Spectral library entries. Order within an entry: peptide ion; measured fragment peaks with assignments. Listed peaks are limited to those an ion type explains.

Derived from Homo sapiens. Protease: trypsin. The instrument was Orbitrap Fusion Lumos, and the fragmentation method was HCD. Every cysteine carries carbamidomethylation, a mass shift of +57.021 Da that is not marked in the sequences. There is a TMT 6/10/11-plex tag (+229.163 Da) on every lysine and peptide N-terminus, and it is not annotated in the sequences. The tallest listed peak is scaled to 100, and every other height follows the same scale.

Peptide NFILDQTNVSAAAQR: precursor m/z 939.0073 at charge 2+
175.12 (54.6)(y1) 230.17 (77.5)(cleaved tag)
316.22 (21.6)(a1) 344.21 (92.0)(b1)
463.29 (53.7)(a2) 491.28 (100.0)(b2)
516.29 (11.6)(y5) 576.37 (23.4)(a3)
603.32 (11.9)(y6) 604.36 (77.4)(b3)
717.45 (36.4)(b4) 816.44 (20.5)(y8)
832.48 (69.2)(b5) 917.47 (23.3)(y9)
930.50 (25.8)(parent-NH3^2) 960.53 (19.4)(b6)
1028.52 (20.0)(y10-NH3) 1045.54 (98.8)(y10)
1160.56 (45.7)(y11) 1175.62 (23.0)(b8)
1273.64 (48.8)(y12) 1274.66 (56.9)(y12+i)
1386.72 (23.7)(y13)
Chance of being right: 99%